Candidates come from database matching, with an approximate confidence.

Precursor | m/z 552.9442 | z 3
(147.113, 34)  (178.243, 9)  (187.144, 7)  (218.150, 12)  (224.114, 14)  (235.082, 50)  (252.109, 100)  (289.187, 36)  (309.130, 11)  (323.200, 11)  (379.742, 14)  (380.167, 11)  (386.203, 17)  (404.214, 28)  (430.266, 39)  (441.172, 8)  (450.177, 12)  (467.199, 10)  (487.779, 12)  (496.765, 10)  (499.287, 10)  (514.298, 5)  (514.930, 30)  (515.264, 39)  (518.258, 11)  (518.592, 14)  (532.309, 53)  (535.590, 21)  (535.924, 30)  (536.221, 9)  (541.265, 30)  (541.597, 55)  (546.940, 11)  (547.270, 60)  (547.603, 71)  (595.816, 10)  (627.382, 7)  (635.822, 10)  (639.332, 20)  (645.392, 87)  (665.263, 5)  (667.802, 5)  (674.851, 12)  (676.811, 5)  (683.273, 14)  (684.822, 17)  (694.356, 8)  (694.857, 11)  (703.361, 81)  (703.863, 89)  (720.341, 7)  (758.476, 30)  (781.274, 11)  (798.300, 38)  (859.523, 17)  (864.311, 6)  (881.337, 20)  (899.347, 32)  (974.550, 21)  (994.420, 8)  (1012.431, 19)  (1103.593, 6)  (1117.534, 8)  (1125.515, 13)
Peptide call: NHGASSEDTLLKDAAK (confidence 99%)
PTMs: none | Molecular formula: C68H113N21O27 | Calculated mass: 1655.8115 Da | Matched intensity: 85% | Bonds covered: 15 of 15 | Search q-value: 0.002
Fragment ions:
y(1)	147.113
y(2)	218.150
y(3)	289.187
y(4)	404.214
y(5)	532.309
y(6)	645.392
y(6)++	323.200
y(7)	758.476
y(7)++	379.742
y(8)	859.523
y(8)++	430.266
y(9)	974.550
y(9)++	487.779
y(10)	1103.593
y(11)++	595.816
y(12)++	639.332
y(13)++	674.851
y(14)++	703.361
y(15)+++	514.930
b(2)	252.109
b(3)	309.130
b(4)	380.167
b(5)	467.199
b(7)	683.273
b(8)	798.300
b(9)	899.347
b(9)++	450.177
b(10)	1012.431
b(11)	1125.515
b(13)++	684.822
b(14)++	720.341
y(4)-H2O	386.203
y(5)-H2O	514.298
y(6)-H2O	627.382
y(14)-H2O++	694.356
b(2)-NH3	235.082
b(6)-H2O	536.221
b(7)-H2O	665.263
b(8)-NH3	781.274
b(9)-H2O	881.337
b(9)-H2O++	441.172
b(10)-H2O	994.420
a(2)	224.114
precursor-H2O+++	546.940
precursor-NH3+++	547.270
y(15)+++ 13C	515.264
precursor-NH3+++ 13C	547.603
y(14)-H2O++ 13C	694.857
y(14)++ 13C	703.863

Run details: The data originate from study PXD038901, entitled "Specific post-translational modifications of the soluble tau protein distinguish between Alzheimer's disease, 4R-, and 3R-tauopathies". The sample material stems from Homo sapiens. The protease here was trypsin. Instrument: Orbitrap Fusion Lumos (fragmentation by HCD).